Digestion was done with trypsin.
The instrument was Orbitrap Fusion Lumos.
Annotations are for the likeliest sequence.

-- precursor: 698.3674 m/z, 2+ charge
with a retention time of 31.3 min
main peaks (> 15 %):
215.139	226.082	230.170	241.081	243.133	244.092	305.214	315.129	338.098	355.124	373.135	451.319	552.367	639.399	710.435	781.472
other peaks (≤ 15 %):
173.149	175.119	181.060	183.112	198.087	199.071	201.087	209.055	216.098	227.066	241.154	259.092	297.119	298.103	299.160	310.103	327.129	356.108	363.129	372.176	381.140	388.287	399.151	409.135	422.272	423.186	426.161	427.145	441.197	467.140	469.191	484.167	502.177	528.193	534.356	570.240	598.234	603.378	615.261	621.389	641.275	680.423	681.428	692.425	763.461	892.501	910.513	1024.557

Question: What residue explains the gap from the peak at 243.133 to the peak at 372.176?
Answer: A residue mass of 129.043, that of glutamate (E), matches the observed gap of 129.043.

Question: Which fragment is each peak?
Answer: int EA at 201.09 | a2 at 215.14 | int EN-CO at 216.10 | int EN-H2O at 226.08 | int EE-H2O at 241.08 | b2 at 243.13 | int EN at 244.09 | int EE at 259.09 | int NEA-H2O at 297.12 | whole tag at 305.21 | int NEA at 315.13 | int EEN-H2O at 355.12 | b3 at 372.18 | int EEN at 373.14 | y1 at 451.32 | b4-NH3 at 469.19 | int EENE at 502.18 | y2-H2O at 534.36 | y2 at 552.37 | b5-NH3 at 598.23 | b5 at 615.26 | y3-H2O at 621.39 | y3 at 639.40 | y4-H2O at 692.43 | y4 at 710.44 | y5-H2O at 763.46 | y5 at 781.47 | y6-H2O at 892.50 | y6 at 910.51 | y7 at 1024.56

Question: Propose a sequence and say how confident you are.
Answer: LEENEAASTK[+304.2071]
Assignment confidence: high